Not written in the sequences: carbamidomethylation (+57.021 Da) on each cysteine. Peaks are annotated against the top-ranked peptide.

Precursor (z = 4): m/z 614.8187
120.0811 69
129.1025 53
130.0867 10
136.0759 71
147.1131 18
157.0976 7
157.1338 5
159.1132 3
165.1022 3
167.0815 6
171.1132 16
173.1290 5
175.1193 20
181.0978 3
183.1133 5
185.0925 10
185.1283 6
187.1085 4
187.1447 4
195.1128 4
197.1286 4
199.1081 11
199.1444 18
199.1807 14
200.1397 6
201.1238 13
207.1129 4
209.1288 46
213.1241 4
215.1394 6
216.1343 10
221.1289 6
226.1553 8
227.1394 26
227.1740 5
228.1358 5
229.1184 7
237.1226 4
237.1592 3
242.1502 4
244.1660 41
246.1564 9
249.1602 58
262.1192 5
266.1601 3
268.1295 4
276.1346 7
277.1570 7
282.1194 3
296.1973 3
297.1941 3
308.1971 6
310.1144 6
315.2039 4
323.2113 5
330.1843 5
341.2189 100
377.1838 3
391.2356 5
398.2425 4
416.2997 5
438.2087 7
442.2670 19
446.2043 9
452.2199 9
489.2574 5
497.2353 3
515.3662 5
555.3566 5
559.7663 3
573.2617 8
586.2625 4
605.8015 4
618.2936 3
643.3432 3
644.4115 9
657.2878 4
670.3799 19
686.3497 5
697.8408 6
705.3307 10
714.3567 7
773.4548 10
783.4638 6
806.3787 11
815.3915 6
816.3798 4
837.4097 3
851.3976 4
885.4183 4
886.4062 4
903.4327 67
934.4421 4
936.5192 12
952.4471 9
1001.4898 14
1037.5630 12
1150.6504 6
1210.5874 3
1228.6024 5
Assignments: 147.1131 -> y1 +K | 244.1660 -> y2 +P | 341.2189 -> y3 +P | 171.1132 -> y3^2+ | 442.2670 -> y4 +T | 555.3566 -> y5 +I | 670.3799 -> y6 +D | 783.4638 -> y7 +L | 277.1570 -> b2 +YI | 586.2625 -> b5 +N(deam)GH | 714.3567 -> b6 +K | 1228.6024 -> b11 | 837.4097 -> b15^2+ | 129.1025 -> y1-H2O | 130.0867 -> y1-NH3 | 226.1553 -> y2-H2O | 227.1394 -> y2-NH3 | 323.2113 -> y3-H2O | 213.1241 -> y4-NH3^2+ | 1210.5874 -> b11-H2O | 605.8015 -> b11-H2O^2+ | 697.8408 -> b13-H2O^2+ | 249.1602 -> a2 | 157.0976 -> internal PS-CO | 167.0815 -> internal PS-H2O | 181.0978 -> internal TP-H2O | 185.0925 -> internal PS | 187.1447 -> internal IT-CO | 195.1128 -> internal PP | 197.1286 -> internal IT-H2O | 199.1081 -> internal TP | 200.1397 -> internal NL-CO | 201.1238 -> internal IN(deam)-CO | 215.1394 -> internal IT | 228.1358 -> internal NL | 229.1184 -> internal IN(deam) | 262.1192 -> internal FN | 266.1601 -> internal HK | 310.1144 -> internal N(deam)GH | 438.2087 -> internal N(deam)GHK | 446.2043 -> internal PSFN | 120.0811 -> immonium F | 136.0759 -> immonium Y
Putative peptide: YIN(deam)GHKPSTQTPSFNLDITPPK
P(correct): 95%
Not ruled out: nothing close
Modifications: deamidation on N3 | Theoretical neutral mass: 2455.2383 Da | Share of listed intensity explained: 60% | Cleavages seen: 11 of 21 | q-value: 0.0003 | Protein: OmpA family protein (TDE_2028, Q73L37) | Location: 640-661 | Protein's organism: Treponema denticola | Residues whose order the peaks leave open: Y1-I2, N3-H5, P7-T11, P12-N15

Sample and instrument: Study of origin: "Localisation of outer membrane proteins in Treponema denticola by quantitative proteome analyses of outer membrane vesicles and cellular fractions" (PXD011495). The sample was obtained from Treponema denticola ATCC 35405. The sample: strain: ATCC 35405. Protein digestion was performed with trypsin. The fragmentation method was HCD, and the measurements were made on Q Exactive.